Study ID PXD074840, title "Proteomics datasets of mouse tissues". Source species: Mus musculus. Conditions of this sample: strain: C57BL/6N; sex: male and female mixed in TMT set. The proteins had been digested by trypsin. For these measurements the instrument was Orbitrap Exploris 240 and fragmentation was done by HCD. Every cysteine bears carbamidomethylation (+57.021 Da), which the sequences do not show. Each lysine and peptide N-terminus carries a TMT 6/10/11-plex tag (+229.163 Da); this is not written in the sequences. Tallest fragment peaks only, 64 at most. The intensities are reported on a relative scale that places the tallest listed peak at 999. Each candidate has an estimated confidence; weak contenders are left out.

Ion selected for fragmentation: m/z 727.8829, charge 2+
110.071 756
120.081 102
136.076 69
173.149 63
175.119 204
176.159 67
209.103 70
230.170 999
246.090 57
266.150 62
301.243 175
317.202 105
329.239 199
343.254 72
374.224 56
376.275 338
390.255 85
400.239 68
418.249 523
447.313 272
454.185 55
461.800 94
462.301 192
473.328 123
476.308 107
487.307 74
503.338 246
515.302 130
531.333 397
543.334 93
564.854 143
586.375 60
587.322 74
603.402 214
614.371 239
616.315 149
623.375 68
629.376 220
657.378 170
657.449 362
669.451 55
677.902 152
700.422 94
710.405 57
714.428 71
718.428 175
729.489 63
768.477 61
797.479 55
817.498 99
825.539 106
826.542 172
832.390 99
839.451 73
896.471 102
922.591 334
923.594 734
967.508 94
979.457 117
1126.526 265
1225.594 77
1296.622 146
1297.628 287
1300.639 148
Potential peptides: {"VFFSEGAQANR": "99%"}
Calculated monoisotopic mass: 1453.7517 Da
Matched intensity: 25%
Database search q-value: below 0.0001
Protein match: Methylcrotonoyl-CoA carboxylase subunit alpha, mitochondrial (Mccc1, Q99MR8)
Position in protein: 693-703
Taxon: Mus musculus
Observed mass: 1453.751 Da
Order taken from the database: Q8-N10
Fragment annotation: 230.170 intact tag, 1126.526 y10, 175.119 y1, 329.239 b1, 301.243 a1, 616.315 y6, 979.457 y9, 476.308 b2, 120.081 Imm-F, 896.471 b6, 832.390 y8, 967.508 b7, 839.451 b5, 623.375 b3, 710.405 b4